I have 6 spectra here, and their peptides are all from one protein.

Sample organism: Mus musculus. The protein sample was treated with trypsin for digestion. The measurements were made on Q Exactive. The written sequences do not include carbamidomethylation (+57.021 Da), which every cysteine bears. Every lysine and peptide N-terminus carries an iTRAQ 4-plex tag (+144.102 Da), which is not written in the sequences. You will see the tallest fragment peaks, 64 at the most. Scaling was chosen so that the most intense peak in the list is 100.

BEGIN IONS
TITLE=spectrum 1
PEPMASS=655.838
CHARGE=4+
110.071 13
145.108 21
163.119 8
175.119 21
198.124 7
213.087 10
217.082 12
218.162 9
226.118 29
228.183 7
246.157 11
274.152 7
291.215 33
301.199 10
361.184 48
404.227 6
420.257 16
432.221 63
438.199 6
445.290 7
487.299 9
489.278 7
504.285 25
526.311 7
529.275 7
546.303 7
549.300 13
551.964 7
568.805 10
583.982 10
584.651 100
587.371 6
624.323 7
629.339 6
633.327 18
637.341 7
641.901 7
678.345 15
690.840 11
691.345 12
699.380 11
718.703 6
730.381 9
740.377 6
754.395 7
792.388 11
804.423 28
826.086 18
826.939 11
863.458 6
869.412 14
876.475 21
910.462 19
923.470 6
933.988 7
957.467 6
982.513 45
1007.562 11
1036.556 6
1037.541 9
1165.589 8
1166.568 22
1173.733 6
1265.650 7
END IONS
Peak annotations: 291.215 (y1 +K), 420.257 (y2 +E), 549.300 (y3 +E), 678.345 (y4 +E), 1007.562 (y6 +GK), 504.285 (y6++), 568.805 (y7++ +E), 1265.650 (y8 +E), 633.327 (y8++), 690.840 (y9++ +D), 826.939 (y10++ +K), 876.475 (y11++ +V), 584.651 (y11+++), 933.988 (y12++ +D), 982.513 (y13++ +P), 730.381 (y15+++ +PQ), 246.157 (b1 +T), 361.184 (b2 +D), 432.221 (b3 +A), 529.275 (b4 +P), 869.412 (b7 +QPD), 624.323 (y8-H2O++), 1037.541 (y14-H2O++), 218.162 (a1), 404.227 (a3), 198.124 (internal PQ-CO), 213.087 (internal PD), 226.118 (internal PQ), 438.199 (internal PQPD), 487.299 (internal DVK), 699.380 (internal PDVKD), 145.108 (tag ion), 691.345 (y9++ isotope)
ID: TDAPQPDVKDEEGKEEEK
Est. probability: 99%

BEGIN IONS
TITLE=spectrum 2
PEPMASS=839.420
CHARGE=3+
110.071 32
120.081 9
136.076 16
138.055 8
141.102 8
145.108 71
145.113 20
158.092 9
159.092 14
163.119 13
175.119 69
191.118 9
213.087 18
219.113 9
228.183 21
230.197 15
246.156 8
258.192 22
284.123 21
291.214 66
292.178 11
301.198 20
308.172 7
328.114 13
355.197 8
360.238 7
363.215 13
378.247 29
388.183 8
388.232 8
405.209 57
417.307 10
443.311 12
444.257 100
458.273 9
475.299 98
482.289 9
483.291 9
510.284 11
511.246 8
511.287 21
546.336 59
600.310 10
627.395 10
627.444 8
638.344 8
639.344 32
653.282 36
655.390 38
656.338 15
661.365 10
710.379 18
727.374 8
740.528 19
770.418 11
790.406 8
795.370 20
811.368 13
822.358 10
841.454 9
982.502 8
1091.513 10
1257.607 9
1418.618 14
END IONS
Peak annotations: 291.214 (y1 +K), 378.247 (y2 +S), 475.299 (y3 +P), 546.336 (y4 +A), 661.365 (y5 +D), 790.406 (y6 +E), 1091.513 (y8 +WD), 1418.618 (y11 +PDD), 258.192 (b1 +I), 444.257 (b3 +AD), 656.338 (b5 +PD), 727.374 (b6 +A), 360.238 (y2-H2O), 458.273 (y3-NH3), 230.197 (a1), 284.123 (internal ADP), 328.114 (internal DPD), 443.311 (internal AVK), 600.310 (internal KPDD), 655.390 (internal PDAVK), 159.092 (Imm-W), 145.108 (tag ion)
ID: IADPDAVKPDDWDEDAPSK
Est. probability: 99%

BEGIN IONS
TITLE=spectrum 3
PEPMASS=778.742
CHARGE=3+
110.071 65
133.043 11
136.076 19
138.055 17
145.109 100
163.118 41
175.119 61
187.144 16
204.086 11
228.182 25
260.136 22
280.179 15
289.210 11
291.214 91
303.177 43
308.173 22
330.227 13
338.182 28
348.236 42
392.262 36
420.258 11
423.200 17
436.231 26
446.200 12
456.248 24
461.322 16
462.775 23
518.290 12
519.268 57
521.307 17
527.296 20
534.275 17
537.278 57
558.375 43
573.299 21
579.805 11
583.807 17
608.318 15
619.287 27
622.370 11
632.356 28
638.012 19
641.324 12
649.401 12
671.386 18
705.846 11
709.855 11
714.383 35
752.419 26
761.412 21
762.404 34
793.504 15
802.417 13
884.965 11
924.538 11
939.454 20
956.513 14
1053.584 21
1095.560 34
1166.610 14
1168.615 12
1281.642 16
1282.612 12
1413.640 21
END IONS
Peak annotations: 291.214 (y1 +K), 392.262 (y2 +T), 521.307 (y3 +E), 793.504 (y4 +K), 924.538 (y5 +M), 462.775 (y5++), 1053.584 (y6 +E), 527.296 (y6++), 1168.615 (y7 +D), 956.513 (y12++), 638.012 (y12+++), 308.173 (b1 +Y), 423.200 (b2 +D), 752.419 (b4 +GK), 534.275 (b6++ +WE), 1166.610 (b7 +V), 583.807 (b7++), 1281.642 (b8 +D), 641.324 (b8++), 705.846 (b9++ +E), 518.290 (y6-H2O++), 280.179 (a1), 136.076 (Imm-Y), 145.109 (tag ion)
ID: YDGKWEVDEMKETK
Est. probability: 99%

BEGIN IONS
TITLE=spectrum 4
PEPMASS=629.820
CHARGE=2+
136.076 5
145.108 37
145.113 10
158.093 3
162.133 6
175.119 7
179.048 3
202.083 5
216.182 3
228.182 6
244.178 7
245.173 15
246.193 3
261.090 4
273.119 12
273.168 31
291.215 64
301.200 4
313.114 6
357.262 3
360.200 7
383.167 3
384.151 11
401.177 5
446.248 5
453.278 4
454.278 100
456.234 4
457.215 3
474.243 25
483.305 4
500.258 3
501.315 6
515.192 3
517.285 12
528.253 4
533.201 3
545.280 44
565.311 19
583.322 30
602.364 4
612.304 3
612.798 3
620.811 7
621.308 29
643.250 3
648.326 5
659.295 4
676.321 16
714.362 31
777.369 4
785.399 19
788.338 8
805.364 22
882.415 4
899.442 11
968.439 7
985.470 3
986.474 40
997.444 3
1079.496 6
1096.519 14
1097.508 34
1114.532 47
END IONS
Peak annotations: 291.215 (y1 +K), 454.278 (y2 +Y), 583.322 (y3 +E), 714.362 (y4 +M), 785.399 (y5 +A), 899.442 (y6 +N), 986.474 (y7 +S), 273.168 (b1 +Q), 360.200 (b2 +S), 474.243 (b3 +N), 545.280 (b4 +A), 676.321 (b5 +M), 805.364 (b6 +E), 565.311 (y3-H2O), 882.415 (y6-NH3), 456.234 (b3-H2O), 457.215 (b3-NH3), 528.253 (b4-NH3), 659.295 (b5-NH3), 788.338 (b6-NH3), 245.173 (a1), 446.248 (a3), 517.285 (a4), 648.326 (a5), 777.369 (a6), 620.811 (precursor-H2O++), 621.308 (precursor-NH3++), 202.083 (internal SN), 261.090 (internal ME), 273.119 (internal SNA), 136.076 (Imm-Y), 145.108 (tag ion)
ID: QSNAMEYK
Est. probability: 99%

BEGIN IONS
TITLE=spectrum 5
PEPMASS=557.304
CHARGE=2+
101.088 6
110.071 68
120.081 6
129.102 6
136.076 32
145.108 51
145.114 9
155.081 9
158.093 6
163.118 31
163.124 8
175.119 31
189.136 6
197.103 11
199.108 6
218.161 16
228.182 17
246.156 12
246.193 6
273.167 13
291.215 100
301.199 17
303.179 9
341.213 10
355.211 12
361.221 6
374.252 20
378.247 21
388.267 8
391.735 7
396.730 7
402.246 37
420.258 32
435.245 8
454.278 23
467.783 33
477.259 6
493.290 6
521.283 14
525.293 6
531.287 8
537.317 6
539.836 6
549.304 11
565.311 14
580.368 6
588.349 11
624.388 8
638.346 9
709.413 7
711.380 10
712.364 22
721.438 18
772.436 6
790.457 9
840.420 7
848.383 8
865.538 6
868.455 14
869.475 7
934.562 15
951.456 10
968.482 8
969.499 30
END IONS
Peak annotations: 291.215 (y1 +K), 420.258 (y2 +E), 549.304 (y3 +E), 712.364 (y4 +Y), 868.455 (y6 +GV), 246.156 (b1 +T), 303.179 (b2 +G), 402.246 (b3 +V), 565.311 (b4 +Y), 531.287 (y3-H2O), 218.161 (a1), 374.252 (a3), 537.317 (a4), 136.076 (Imm-Y), 145.108 (tag ion)
ID: TGVYEEK
Est. probability: 99%

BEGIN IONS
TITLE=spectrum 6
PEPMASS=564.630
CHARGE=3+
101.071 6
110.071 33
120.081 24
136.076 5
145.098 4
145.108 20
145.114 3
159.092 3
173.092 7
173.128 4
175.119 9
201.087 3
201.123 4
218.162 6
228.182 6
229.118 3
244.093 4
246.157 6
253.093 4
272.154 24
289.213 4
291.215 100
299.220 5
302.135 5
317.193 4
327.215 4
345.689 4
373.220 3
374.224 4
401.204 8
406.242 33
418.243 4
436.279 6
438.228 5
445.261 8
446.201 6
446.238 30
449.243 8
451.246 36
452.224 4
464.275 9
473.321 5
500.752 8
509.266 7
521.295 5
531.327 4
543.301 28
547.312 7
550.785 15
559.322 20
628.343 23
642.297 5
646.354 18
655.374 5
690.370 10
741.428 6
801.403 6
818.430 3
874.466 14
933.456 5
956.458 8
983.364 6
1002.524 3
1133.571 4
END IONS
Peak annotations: 291.215 (y1 +K), 406.242 (y2 +D), 543.301 (y3 +H), 272.154 (y3++), 690.370 (y4 +F), 345.689 (y4++), 818.430 (y5 +Q), 933.456 (y6 +D), 1133.571 (y8 +SL), 246.157 (b1 +T), 317.193 (b2 +A), 446.238 (b3 +E), 559.322 (b4 +L), 646.354 (b5 +S), 874.466 (b7 +LD), 1002.524 (b8 +Q), 801.403 (y5-NH3), 401.204 (y5-NH3++), 628.343 (b5-H2O), 741.428 (b6-H2O), 218.162 (a1), 418.243 (a3), 531.327 (a4), 173.092 (internal AE-CO), 173.128 (internal LS-CO), 201.087 (internal AE), 201.123 (internal LS), 229.118 (internal LD), 244.093 (internal DQ), 253.093 (internal HD), 101.071 (Imm-Q), 110.071 (Imm-H), 120.081 (Imm-F), 145.108 (tag ion)
ID: TAELSLDQFHDK
Est. probability: 99%

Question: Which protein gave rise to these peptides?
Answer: Calnexin (Canx, P35564).

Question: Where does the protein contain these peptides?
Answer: YDGKWEVDEMKETK (101-114), TAELSLDQFHDK (172-183), TGVYEEK (212-218), IADPDAVKPDDWDEDAPSK (294-312), QSNAMEYK (509-516), TDAPQPDVKDEEGKEEEK (518-535).

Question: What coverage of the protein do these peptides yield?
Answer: 78 of 591 amino acid residues (13%).